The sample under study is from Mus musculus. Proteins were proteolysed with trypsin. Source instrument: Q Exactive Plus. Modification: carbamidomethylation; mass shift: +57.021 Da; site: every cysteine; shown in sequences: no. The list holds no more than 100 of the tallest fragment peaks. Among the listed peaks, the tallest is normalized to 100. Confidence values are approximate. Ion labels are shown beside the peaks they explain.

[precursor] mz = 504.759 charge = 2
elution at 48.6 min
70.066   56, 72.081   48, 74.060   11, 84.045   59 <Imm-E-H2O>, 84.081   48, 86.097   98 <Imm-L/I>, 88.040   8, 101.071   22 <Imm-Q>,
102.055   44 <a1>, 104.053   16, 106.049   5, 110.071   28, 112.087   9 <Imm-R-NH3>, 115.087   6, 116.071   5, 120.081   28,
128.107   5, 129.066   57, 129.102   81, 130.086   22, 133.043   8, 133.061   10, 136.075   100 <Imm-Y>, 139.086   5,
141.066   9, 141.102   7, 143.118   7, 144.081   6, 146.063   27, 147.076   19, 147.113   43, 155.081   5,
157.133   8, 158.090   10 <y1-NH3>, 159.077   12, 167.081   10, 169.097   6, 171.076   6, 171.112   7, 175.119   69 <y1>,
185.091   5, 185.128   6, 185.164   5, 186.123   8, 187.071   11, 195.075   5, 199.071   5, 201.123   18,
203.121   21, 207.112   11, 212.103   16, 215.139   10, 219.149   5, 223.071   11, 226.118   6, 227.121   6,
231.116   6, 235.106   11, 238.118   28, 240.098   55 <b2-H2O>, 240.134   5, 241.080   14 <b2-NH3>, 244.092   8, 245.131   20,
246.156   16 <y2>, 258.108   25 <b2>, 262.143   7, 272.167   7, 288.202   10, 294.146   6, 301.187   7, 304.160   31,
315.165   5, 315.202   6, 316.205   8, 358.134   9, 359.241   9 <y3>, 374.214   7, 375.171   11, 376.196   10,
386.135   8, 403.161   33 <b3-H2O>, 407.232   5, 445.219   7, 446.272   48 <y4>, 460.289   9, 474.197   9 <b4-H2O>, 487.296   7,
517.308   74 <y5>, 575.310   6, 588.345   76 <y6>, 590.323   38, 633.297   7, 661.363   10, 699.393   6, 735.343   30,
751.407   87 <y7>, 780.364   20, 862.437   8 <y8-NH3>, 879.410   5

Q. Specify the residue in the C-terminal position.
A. R, that is, arginine.

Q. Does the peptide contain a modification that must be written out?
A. No modification to report.

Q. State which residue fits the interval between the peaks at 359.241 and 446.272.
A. Gap of 87.031 observed, consistent with residue mass 87.032 for serine (S).

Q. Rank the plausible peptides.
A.
1. EQYAASLAR (confident)

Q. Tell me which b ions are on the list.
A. b2.